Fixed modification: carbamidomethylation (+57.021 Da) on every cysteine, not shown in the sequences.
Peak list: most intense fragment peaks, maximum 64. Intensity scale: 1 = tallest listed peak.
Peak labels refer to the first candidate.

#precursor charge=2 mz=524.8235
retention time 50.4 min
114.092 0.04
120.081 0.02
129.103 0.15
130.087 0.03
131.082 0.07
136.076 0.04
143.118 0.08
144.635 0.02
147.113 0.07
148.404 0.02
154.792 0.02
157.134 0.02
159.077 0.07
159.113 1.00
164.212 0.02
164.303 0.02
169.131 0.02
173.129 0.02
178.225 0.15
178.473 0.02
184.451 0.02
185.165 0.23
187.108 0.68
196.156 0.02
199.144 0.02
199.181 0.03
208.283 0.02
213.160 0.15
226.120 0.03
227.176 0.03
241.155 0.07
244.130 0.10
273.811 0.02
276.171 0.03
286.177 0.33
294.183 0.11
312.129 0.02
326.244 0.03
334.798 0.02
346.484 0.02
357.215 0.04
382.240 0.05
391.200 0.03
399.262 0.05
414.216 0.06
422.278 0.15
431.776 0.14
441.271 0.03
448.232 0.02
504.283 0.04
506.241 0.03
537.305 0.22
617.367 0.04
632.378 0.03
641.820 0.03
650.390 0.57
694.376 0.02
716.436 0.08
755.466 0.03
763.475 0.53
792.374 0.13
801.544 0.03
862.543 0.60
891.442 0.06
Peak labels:
* 147.113 = y1 +K
* 294.183 = y2 +F
* 422.278 = y3 +K
* 537.305 = y4 +D
* 650.390 = y5 +L
* 763.475 = y6 +I
* 382.240 = y6^2
* 862.543 = y7 +V
* 431.776 = y7^2
* 187.108 = b2 +SV
* 286.177 = b3 +V
* 399.262 = b4 +I
* 755.466 = b7 +LDK
* 129.103 = y1-H2O
* 130.087 = y1-NH3
* 276.171 = y2-H2O
* 632.378 = y5-H2O
* 159.113 = a2
* 185.165 = int. VI-CO
* 199.144 = int. VV
* 199.181 = int. IL-CO
* 213.160 = int. VI
* 227.176 = int. IL
* 244.130 = int. DK
* 326.244 = int. VIL
* 357.215 = int. LDK
* 391.200 = int. DKF
* 441.271 = int. VILD
* 504.283 = int. LDKF
* 120.081 = F immonium
Interpretation: SVVILDKFK
Confidence: 99%
Modifications: none
Calculated monoisotopic mass: 1047.6328 Da
Share of listed intensity explained: 80%
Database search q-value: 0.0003
Taxon: Plasmodium berghei
Observed mass: 1047.632 Da
Order not fixed by the main ion series: S1-V2

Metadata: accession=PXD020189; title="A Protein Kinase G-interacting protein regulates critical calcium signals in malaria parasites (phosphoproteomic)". Species: Plasmodium berghei ANKA. Conditions of this sample: strain: ANKA. Enzyme used for proteolysis: trypsin. Which instrument? Orbitrap Fusion Lumos.